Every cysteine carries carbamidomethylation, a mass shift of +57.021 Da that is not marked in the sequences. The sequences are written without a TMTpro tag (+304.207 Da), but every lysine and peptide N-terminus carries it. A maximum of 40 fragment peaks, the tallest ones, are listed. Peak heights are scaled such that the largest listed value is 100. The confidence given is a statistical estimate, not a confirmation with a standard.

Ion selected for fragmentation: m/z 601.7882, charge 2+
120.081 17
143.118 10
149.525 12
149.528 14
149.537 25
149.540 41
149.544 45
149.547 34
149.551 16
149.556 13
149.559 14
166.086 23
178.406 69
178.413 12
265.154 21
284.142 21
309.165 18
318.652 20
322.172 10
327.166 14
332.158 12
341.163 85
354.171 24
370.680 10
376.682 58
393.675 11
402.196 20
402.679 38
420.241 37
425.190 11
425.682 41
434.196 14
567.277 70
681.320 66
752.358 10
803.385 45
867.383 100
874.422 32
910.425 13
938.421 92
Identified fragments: 166.086 [y(1) +F], 265.154 [y(2) +V], 420.241 [b(1) +D], 567.277 [b(2) +M[Oxidation]], 681.320 [b(3) +N], 752.358 [b(4) +A], 867.383 [b(5) +D], 938.421 [b(6) +A], 803.385 [b(5)-CH4SO], 874.422 [b(6)-CH4SO], 910.425 [a(6)], 120.081 [imm F]
Top hit: DM[Oxidation]NADAVF, secure
Modifications: oxidation on M2
Formula: C45[13C]7H80N10[15N]2O18S
Theoretical neutral mass: 1201.5610 Da
Intensity explained: 42%
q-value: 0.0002
Source protein: Bifunctional 3'-phosphoadenosine 5'-phosphosulfate synthase 1 (PAPSS1, O43252)
Stretches of unproven order: none

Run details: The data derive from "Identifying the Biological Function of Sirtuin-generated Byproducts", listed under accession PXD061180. In terms of species, the sample is from Homo sapiens. The sample: strain: HCT116; material: cell lysate; extract: soluble fraction after 48-58 °C heat gradient; multiplexed treatments: water control, O-acetyl-ADP-ribose, ADP-ribose, nicotinamide, NAD, AMP (1 mM each). Peptides were produced with trypsin as the protease. For these measurements the instrument was Orbitrap Fusion Lumos and fragmentation was done by HCD.